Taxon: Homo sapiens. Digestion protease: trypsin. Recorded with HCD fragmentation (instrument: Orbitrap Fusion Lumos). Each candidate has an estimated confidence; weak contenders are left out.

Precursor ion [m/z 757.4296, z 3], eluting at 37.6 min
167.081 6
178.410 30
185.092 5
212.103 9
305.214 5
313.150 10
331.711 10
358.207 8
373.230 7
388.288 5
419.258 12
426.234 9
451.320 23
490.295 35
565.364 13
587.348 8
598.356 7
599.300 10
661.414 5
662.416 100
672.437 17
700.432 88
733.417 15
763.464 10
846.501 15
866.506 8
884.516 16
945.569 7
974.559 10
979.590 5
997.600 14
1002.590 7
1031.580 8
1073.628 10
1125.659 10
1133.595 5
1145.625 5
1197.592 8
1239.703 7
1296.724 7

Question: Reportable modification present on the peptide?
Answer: Yes; a TMTpro tag on the N-terminus and a TMTpro tag on K16.

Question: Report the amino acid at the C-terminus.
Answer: The residue is lysine (K).

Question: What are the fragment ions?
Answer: y1 +K(+304.21) 451.320 | y2 +N 565.364 | y3 +P 662.416 | y3++ 331.711 | y4 +T 763.464 | y6 +PN 974.559 | y7 +G 1031.580 | y8 +N 1145.625 | b1 +(+304.21)-N 419.258 | b2 +A 490.295 | b3 +P 587.348 | b4 +L 700.432 | b6 +PS 884.516 | b7 +L 997.600 | b8 +Q 1125.659 | b9 +N 1239.703 | b10 +G 1296.724 | y4-H2O++ 373.230 | b6-H2O 866.506 | b7-H2O 979.590 | a4 672.437 | internal PS-H2O 167.081 | internal PS 185.092 | internal PN 212.103 | internal PNT 313.150 | internal PSLQ 426.234 | tag ion 305.214

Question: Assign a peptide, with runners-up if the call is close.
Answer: (+304.21)-NAPLPSLQNGPNTPNK(+304.21)
Match confidence: 0.99

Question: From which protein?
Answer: Myocardin-related transcription factor B (MRTFB, Q9ULH7), residues 829 to 844.